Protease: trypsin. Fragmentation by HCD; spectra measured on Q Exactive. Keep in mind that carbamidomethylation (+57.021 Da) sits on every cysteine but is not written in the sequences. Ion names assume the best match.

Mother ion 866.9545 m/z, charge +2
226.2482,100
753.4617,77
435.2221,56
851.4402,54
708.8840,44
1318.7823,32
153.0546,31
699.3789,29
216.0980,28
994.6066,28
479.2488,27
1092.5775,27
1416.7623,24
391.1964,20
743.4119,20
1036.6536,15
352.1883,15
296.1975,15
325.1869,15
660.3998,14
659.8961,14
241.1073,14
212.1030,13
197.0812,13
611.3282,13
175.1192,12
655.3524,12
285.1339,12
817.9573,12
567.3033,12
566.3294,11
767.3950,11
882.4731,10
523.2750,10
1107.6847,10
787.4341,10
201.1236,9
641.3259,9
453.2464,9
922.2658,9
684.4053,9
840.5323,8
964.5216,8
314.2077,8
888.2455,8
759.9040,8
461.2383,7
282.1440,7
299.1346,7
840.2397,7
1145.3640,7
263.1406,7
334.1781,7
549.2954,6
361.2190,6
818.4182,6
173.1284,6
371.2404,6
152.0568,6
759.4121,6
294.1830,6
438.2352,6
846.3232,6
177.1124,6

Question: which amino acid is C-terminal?
R, that is, arginine.

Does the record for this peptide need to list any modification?
Yes, record phosphorylation on S11.

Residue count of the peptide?
The peptide is 16 residues long.

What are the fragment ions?
753.4617 is y7-98 | 851.4402 is y7 | 708.8840 is y13^2 | 1318.7823 is y13-98 | 216.0980 is b2 | 994.6066 is y10-98 | 1092.5775 is y10 | 1416.7623 is y13 | 296.1975 is int. LLS-18 | 325.1869 is int. PNL | 660.3998 is y13-98^2 13C | 659.8961 is y13-98^2 | 175.1192 is y1 | 566.3294 is int. PNLGAI | 882.4731 is b9 | 1107.6847 is y11-98 | 641.3259 is b6 | 453.2464 is int. PNLGA | 964.5216 is y8 | 314.2077 is int. LLS | 299.1346 is b3-18 | 361.2190 is y3 | 759.4121 is y14^2

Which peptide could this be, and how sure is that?
#1 NTTPNLGAIPS[Phospho]LLSVR (probable)
#2 NTTPNLGAIPSLLS[Phospho]VR (unlikely)
Localization is not certain.

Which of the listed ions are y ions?
y1, y3, y7, y8, y10, y13 and y14.

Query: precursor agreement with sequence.
The m/z should be 866.9533 in theory, so the error is +1.4 ppm.